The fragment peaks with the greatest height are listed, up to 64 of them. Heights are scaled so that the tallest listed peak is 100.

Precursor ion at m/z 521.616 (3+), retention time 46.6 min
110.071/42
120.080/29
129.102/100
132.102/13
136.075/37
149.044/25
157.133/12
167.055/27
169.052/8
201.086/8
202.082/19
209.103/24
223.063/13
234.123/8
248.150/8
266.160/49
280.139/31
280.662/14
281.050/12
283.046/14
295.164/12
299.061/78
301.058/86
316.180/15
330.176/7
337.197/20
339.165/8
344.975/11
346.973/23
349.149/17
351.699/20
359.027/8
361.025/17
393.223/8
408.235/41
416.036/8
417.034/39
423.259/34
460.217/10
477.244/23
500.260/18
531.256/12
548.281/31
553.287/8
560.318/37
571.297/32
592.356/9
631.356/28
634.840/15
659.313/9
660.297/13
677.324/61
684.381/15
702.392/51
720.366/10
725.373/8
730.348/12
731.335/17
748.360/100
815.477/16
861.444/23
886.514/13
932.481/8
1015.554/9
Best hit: KSNFAEALAAHKYL [99%]
Mods: none | Chemical formula: C72H111N19O20 | Calculated monoisotopic mass: 1561.8253 Da | Source protein: Protein disulfide-isomerase (P4HB, P07237) | Position in protein: 31-44 | Residues whose order the peaks leave open: K1-N3
Interpreted peaks:
110.07	immonium H
120.08	immonium F
132.10	y1
136.08	immonium Y
201.09	internal AE
202.08	internal SN
209.10	internal AH
266.16	internal HK
280.14	internal AAH
280.66	y4^2
295.16	y2
316.18	y5^2
330.18	b3
337.20	internal AHK
339.17	b6^2
349.15	internal SNF
351.70	y6^2
393.22	internal LAAH
408.24	internal AAHK
423.26	y3
460.22	b4-NH3
477.24	b4
500.26	internal AHKY
531.26	b5-NH3
548.28	b5
560.32	y4
631.36	y5
634.84	b12^2
659.31	b6-H2O
660.30	b6-NH3
677.32	b6
702.39	y6
720.37	a7
730.35	b7-H2O
731.34	b7-NH3
748.36	b7
815.48	y7
861.44	b8
886.51	y8
932.48	b9
1015.55	y9

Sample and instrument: Organism of origin: Homo sapiens. Sample details: material: tumor tissue; clinical group: clear cell renal cell carcinoma; extract: HLA class II peptides (Tü39 and L243 immunoprecipitation). No protease was added before measurement. These are HCD spectra acquired on LTQ Orbitrap.